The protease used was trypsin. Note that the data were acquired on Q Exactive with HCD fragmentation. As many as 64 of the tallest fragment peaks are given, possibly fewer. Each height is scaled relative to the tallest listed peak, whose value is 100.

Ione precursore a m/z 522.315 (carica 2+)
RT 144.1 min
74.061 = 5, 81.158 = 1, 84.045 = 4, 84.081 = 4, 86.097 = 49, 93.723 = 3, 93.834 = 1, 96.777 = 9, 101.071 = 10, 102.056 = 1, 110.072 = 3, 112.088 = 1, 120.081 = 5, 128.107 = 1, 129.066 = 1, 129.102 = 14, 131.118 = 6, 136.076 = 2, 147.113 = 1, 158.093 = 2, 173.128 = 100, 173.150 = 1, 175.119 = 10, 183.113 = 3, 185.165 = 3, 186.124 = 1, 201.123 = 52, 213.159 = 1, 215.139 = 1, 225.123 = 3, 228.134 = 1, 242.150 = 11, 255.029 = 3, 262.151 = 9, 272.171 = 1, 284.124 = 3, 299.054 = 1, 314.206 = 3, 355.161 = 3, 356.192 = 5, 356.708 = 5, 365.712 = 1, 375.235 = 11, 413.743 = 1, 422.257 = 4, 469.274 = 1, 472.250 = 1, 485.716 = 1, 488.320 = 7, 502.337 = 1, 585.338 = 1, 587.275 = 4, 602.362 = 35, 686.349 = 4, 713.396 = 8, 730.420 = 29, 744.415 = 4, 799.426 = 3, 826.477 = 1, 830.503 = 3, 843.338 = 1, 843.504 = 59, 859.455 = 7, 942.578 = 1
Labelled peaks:
| m/z | ion |
|---|---|
| 175.119 | y1 +R |
| 262.151 | y2 +S |
| 375.235 | y3 +I |
| 488.320 | y4 +L |
| 602.362 | y5 +N |
| 730.420 | y6 +Q |
| 365.712 | y6(2+) |
| 843.504 | y7 +L |
| 422.257 | y7(2+) |
| 942.578 | y8 +V |
| 201.123 | b2 +TV |
| 314.206 | b3 +L |
| 158.093 | y1-NH3 |
| 585.338 | y5-NH3 |
| 713.396 | y6-NH3 |
| 356.708 | y6-H2O(2+) |
| 826.477 | y7-NH3 |
| 413.743 | y7-NH3(2+) |
| 183.113 | b2-H2O |
| 74.061 | a1 |
| 173.128 | a2 |
| 185.165 | internal VL-CO |
| 213.159 | internal VL |
| 228.134 | internal NL |
| 242.150 | internal LQ |
| 356.192 | internal LQN |
| 469.274 | internal LQNL |
| 84.045 | Q-NH3 immonium |
| 86.097 | L/I immonium |
| 101.071 | Q immonium |
| 112.088 | R-NH3 immonium |
Possible identities:
1) TVLQNLISR | 99%
Monoisotopic mass: 1042.6135 Da
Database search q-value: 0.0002
Neutral mass: 1042.615 Da
Stretches of unproven order: none